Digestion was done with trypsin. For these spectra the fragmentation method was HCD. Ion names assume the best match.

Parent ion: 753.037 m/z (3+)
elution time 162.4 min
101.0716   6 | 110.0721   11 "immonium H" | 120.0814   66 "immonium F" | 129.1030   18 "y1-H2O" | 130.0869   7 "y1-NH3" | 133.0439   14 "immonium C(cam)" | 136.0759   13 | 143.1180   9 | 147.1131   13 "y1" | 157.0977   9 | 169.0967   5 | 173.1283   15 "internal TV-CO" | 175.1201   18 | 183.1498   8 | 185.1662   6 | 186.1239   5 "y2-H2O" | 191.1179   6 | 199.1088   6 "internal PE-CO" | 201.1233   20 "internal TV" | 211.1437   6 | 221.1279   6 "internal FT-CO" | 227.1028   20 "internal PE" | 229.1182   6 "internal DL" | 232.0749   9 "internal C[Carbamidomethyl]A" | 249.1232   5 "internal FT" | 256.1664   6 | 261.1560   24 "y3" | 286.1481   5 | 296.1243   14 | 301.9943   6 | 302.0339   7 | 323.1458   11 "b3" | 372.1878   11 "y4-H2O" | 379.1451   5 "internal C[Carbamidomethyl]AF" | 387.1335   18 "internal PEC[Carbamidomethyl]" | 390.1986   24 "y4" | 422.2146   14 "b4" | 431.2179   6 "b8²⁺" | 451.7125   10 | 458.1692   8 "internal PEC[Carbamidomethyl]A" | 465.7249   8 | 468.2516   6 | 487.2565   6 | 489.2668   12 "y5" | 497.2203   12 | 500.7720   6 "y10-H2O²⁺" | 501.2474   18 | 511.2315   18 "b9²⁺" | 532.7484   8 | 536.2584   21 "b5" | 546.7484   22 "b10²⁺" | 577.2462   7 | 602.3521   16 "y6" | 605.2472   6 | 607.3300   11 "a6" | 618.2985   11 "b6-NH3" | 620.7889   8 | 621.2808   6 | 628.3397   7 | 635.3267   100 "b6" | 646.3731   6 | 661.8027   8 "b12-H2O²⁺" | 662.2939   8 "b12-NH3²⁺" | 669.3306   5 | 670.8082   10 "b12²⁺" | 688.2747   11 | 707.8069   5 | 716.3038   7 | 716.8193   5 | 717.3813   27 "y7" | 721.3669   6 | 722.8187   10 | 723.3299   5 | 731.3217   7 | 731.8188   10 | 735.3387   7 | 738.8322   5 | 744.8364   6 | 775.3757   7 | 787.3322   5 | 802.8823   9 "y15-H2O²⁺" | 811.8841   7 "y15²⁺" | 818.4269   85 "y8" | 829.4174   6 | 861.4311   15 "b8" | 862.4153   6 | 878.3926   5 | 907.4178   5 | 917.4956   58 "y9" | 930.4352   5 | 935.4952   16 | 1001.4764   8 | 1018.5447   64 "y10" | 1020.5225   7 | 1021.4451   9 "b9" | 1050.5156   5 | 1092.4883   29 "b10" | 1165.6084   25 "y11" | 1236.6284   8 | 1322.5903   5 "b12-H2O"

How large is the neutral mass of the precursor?
2256.089 Da, found by subtracting 1.00728 from the m/z and multiplying the difference by 3.

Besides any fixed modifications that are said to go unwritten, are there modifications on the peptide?
Yes, list carbamidomethylation on C9.

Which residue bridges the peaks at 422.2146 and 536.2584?
Here the gap is 114.0438, a match for asparagine (N) with its residue mass of 114.0429.

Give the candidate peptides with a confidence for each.
1. ANHVNVPEC[Carbamidomethyl]AFTVTDLVEGGK (0.99)

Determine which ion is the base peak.
The peak at m/z 635.3267 belongs to b6, i.e. the first 6 residues (ANHVNV), charge 1+.